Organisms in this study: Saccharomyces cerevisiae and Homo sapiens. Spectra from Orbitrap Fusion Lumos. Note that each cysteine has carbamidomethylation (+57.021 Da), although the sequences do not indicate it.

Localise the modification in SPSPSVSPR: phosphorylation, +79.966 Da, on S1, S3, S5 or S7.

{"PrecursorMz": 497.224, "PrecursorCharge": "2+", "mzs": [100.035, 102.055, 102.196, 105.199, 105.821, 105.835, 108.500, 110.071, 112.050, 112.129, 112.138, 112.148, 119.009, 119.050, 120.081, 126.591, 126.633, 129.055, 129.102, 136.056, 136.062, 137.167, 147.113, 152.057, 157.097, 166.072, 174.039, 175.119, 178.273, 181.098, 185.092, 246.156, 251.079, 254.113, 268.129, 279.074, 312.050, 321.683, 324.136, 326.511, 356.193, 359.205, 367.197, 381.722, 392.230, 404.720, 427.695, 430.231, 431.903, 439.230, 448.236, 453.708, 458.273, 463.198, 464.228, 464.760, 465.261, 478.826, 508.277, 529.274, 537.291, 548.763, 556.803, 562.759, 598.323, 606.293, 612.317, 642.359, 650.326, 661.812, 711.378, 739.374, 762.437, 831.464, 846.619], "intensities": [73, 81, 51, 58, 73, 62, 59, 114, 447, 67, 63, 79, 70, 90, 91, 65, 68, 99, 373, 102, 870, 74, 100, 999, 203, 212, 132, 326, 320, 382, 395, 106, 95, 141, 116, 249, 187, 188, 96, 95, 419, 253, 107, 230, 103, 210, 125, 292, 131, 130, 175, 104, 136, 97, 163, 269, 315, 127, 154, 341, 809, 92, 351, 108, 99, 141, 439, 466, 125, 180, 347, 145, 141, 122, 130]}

Localization to S3 is in line with b_2+ at 185.092 and y_8++ at 453.708; localization to S1 is not. The evidence from y_6++ at 321.683 and y_6+ at 642.359 fits S3 and not S5. Agreement with y_6++ at 321.683, y_3+ at 359.205 and y_6+ at 642.359 is found for S3 but not for S7. Answer: S3 (SPS[Phospho]PSVSPR).

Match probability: 99%
Ions assigned:
a_2+	157.10
y_1+	175.12
b_2+	185.09
b_3-H3PO4+	254.11
y_6++	321.68
y_7-H3PO4++	356.19
y_3+	359.21
y_8-H3PO4++	404.72
p-H3PO4++	448.24
y_8++	453.71
y_4+	458.27
y_6+	642.36
y_7-H3PO4+	711.38